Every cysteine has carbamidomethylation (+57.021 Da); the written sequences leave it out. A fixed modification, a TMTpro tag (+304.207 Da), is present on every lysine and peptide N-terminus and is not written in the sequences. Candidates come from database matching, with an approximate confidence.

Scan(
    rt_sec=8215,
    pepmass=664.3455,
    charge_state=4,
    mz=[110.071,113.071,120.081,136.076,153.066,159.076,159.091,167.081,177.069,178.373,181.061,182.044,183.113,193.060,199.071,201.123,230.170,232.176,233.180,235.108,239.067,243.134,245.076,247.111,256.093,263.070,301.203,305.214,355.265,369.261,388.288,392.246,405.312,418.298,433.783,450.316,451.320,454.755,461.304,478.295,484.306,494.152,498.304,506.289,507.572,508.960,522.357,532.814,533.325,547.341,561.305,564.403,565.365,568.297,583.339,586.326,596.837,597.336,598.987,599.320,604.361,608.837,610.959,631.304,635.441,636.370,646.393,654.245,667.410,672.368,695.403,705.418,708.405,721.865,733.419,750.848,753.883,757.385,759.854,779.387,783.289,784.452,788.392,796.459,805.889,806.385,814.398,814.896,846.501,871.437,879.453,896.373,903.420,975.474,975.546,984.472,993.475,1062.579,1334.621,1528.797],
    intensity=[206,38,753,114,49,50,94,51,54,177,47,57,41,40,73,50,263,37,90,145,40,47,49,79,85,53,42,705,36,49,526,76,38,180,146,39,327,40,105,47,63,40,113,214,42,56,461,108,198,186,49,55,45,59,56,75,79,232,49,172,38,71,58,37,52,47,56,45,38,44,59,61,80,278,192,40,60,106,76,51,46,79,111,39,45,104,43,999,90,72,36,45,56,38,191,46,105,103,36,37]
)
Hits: {"IEWLESHQDADIEDFKA": 0.99}
Chemical formula: C107[13C]14H182N24[15N]4O38
Monoisotopic mass: 2653.3521 Da
Cleavages seen: 13 of 16
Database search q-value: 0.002
Species: Mus musculus
Precursor neutral mass: 2653.353 Da
Fragment ions:
ion	m/z
y2	522.357
y4	784.452
b1	418.298
b2	547.341
b3	733.419
b4	846.501
b5	975.546
b6	1062.579
b9++	721.865
b10++	757.385
b11++	814.896
b12++	871.437
b14++	993.475
b11-H2O++	805.889
b11-NH3++	806.385
b14-H2O++	984.472
internal DFK	695.403
H immonium	110.071
F immonium	120.081
W immonium	159.091
whole tag	305.214

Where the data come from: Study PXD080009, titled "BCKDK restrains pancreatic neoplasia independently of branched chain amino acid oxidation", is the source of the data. The biological material was derived from Mus musculus. Conditions of this sample: material: pancreas tissue; extract: phosphopeptide enrichment (Fe-NTA). The digest was prepared with trypsin. The mass spectrometer used was Orbitrap Fusion Lumos, with HCD as the fragmentation method.